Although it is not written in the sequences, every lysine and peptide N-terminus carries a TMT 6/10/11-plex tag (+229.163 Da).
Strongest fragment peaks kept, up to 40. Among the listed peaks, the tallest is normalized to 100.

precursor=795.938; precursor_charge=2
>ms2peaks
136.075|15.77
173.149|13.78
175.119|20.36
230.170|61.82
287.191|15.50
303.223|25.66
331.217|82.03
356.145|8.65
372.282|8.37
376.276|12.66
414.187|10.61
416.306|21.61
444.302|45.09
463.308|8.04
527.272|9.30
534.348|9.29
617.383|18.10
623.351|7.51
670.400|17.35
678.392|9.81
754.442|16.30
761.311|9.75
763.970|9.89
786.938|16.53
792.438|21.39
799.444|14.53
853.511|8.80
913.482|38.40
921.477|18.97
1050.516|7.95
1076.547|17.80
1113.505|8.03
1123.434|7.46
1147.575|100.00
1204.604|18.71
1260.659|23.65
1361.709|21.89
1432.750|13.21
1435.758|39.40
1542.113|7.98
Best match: TLPEENYQVLR
Reliability: 99%
Other possibilities: none
Mods: only the fixed ones
Chemical formula: C68[13C]4H116N17[15N]O22
Explained intensity: 71%
Bonds covered: 9 of 10
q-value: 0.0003
Source protein: Rho GTPase activating protein 1 (ARHGAP1, A0A8C0SFP9)
Measured neutral mass: 1589.861 Da
Order not shown by the fragments: V9-L10
Fragment annotation:
136.075: imm(Y)
175.119: y1
230.170: tag ion
303.223: a1
331.217: b1
356.145: PEE internal
416.306: a2
444.302: b2
670.400: b4
678.392: y5
761.311: PEENYQ internal
786.938: parent-H2O^2
792.438: y6
799.444: b5
913.482: b6
921.477: y7
1050.516: y8
1076.547: b7
1147.575: y9
1204.604: b8
1260.659: y10

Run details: The analysed material came from Canis lupus familiaris. Experimental condition: strain: MDCK-II. Cleaved with trypsin. Acquisition was done on Orbitrap Fusion Lumos.